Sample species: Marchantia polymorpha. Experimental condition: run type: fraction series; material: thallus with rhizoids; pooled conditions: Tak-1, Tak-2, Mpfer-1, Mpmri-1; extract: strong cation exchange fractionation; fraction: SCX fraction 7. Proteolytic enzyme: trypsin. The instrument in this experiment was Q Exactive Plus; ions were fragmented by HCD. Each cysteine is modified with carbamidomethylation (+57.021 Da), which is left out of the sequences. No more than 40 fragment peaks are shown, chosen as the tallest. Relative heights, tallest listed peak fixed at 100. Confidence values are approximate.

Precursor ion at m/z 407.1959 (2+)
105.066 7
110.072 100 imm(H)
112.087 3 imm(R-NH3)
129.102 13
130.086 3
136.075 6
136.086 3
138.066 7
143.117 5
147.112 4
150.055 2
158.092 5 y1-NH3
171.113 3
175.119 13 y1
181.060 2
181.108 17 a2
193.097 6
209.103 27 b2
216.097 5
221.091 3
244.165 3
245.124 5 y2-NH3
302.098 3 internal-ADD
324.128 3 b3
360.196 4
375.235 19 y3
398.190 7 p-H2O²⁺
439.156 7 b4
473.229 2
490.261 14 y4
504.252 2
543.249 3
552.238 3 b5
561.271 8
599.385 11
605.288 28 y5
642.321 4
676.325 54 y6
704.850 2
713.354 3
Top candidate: HADDLSR
Match probability: 99%
Modified residues: none
Molecular formula: C32H52N12O13
Theoretical neutral mass: 812.3777 Da
Precursor error: -0.5 ppm
Protein match: Protein kinase domain-containing protein (AXG93_2865s1050, A0A176W6P8)
Protein's organism: Marchantia polymorpha
Precursor neutral mass: 812.377 Da